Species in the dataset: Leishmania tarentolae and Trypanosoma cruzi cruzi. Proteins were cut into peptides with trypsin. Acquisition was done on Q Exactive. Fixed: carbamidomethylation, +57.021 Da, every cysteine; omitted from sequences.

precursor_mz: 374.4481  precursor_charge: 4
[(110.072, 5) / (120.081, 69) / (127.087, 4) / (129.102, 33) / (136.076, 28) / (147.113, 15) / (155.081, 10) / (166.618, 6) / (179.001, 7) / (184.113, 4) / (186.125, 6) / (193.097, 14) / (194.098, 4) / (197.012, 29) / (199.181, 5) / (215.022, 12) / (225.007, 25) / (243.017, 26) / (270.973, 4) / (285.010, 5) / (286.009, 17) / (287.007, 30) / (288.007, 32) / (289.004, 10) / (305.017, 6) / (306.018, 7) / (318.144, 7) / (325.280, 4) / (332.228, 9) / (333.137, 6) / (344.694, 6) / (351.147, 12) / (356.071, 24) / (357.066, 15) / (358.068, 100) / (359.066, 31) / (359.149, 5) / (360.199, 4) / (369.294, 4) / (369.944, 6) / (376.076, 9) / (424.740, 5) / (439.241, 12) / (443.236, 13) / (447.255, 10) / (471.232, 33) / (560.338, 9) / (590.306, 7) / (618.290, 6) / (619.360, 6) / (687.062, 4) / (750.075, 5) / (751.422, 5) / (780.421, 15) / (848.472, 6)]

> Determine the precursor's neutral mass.
M = (m/z − 1.00728) × 4 = 1493.763 Da.

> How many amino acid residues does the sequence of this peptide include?
Residues: 13.

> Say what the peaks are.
{"147.113": "y1", "332.228": "y3", "166.618": "y3^2+", "447.255": "y4", "560.338": "y5", "780.421": "y7", "439.241": "y8^2+", "471.232": "b4", "129.102": "y1-18", "443.236": "a4", "369.944": "precursor-18^4+", "318.144": "int(PGY)", "120.081": "immonium F", "136.076": "immonium Y"}

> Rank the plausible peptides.
ERGQFPGYLDGKK (0.99)

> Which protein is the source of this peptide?
Ribosomal protein S9 (ECC02_005396, A0A7J6Y4A6, Trypanosoma cruzi), residues 494 to 506; it is shared, with other genes numbering 3.

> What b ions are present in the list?
b4.